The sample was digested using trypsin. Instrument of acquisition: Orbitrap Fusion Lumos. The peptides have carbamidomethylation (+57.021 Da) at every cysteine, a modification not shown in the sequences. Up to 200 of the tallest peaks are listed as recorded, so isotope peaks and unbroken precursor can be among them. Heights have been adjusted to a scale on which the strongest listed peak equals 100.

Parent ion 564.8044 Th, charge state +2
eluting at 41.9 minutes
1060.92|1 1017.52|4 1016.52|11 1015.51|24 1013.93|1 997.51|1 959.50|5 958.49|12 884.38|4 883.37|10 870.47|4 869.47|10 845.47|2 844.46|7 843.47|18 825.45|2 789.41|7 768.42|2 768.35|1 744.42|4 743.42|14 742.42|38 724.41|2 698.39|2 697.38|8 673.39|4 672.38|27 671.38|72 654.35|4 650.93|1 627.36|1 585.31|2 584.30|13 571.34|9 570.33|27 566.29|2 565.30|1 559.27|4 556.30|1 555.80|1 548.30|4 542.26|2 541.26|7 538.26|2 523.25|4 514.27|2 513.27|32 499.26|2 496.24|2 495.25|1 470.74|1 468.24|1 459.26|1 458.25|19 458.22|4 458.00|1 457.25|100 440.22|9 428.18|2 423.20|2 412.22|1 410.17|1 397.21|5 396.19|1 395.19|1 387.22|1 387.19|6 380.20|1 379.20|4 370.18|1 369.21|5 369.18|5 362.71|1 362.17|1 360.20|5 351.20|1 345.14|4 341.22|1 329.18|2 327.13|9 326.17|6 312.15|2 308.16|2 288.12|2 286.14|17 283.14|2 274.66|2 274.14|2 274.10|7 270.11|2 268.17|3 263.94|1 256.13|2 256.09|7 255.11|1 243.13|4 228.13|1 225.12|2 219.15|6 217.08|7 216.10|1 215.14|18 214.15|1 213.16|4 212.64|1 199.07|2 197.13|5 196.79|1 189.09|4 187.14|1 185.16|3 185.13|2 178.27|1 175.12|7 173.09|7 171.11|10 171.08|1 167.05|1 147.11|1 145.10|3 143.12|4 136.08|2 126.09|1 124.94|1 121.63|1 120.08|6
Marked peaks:
175.12  y1 +R
671.38  y7
742.42  y8 +A
843.47  y9 +T
958.49  y10 +D
1015.51  y11 +G
171.11  b2 +LG
286.14  b3 +D
387.19  b4 +T
458.22  b5 +A
724.41  y8-H2O
362.71  y8-H2O++
825.45  y9-H2O
470.74  y10-H2O++
997.51  y11-H2O
499.26  y11-H2O++
369.18  b4-H2O
143.12  a2
216.10  internal GGT
256.09  internal GDT-H2O
268.17  internal LPG
270.11  internal DTA-H2O
274.10  internal GDT
288.12  internal DTA
345.14  internal GDTA
370.18  b4-H2O isotope
672.38  y7 isotope
673.39  y7 2nd isotope
743.42  y8 isotope
744.42  y8 2nd isotope
844.46  y9 isotope
845.47  y9 2nd isotope
959.50  y10 isotope
1016.52  y11 isotope
1017.52  y11 2nd isotope
Rank 1: LGDTAALPGGTR (0.99)
Modified residues: none
Elemental formula: C47H81N15O17
Error: +0.7 ppm
Share of listed intensity explained: 42%
Backbone bonds with an ion: 6 of 11
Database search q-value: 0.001
Neutral mass: 1127.594 Da